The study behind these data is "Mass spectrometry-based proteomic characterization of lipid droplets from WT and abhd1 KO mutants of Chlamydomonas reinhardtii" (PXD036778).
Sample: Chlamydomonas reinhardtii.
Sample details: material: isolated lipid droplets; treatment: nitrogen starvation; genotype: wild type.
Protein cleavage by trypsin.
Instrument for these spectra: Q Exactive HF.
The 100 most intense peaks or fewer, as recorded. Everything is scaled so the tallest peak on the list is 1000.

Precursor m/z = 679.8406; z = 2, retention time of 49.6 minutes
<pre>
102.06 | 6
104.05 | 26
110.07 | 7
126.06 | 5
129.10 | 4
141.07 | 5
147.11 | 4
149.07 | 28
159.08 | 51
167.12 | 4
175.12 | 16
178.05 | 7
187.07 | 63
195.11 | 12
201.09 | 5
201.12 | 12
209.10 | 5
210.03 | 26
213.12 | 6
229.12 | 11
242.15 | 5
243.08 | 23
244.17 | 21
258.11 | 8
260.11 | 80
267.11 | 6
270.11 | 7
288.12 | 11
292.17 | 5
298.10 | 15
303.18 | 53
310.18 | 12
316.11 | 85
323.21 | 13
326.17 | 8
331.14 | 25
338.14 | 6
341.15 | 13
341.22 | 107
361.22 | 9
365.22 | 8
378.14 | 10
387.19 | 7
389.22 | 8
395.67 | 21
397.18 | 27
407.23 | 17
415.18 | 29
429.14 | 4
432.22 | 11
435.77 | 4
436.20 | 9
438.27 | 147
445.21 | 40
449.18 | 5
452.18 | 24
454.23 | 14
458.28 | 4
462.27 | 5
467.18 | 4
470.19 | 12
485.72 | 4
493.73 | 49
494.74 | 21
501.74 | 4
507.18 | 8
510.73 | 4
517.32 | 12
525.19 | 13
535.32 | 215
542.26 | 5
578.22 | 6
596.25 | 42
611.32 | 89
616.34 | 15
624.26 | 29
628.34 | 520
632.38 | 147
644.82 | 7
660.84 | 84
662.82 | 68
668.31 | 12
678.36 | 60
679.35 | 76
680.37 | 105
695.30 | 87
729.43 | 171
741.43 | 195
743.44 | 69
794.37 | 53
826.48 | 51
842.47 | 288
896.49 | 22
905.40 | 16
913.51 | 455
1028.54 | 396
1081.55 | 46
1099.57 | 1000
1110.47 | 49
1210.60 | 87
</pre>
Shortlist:
* MQADATLPVEQR [secure, 99%]
Modified residues: none; Matched intensity: 60%; Source protein: Mitochondrial substrate carrier protein (CHLRE_16g672650v5, A0A2K3CVN0); Taxon: Chlamydomonas reinhardtii; Precursor neutral mass: 1357.667 Da; Order not shown by the fragments: M1-Q2, P8-V9
Peak annotations:
102.06: imm(E)
104.05: imm(M)
159.08: internal-AD-CO
175.12: y1
187.07: internal-AD
201.12: internal-VE-CO
229.12: internal-VE
243.08: b2-NH3
258.11: internal-EQ
260.11: b2
270.11: internal-DAT-H2O
288.12: internal-DAT
303.18: y2
326.17: internal-PVE
331.14: b3
429.14: b4-NH3
432.22: y3
454.23: internal-PVEQ
611.32: y5-NH3
628.34: y5
741.43: y6
842.47: y7
896.49: y8-NH3
913.51: y8
1028.54: y9
1099.57: y10
1210.60: y11-NH3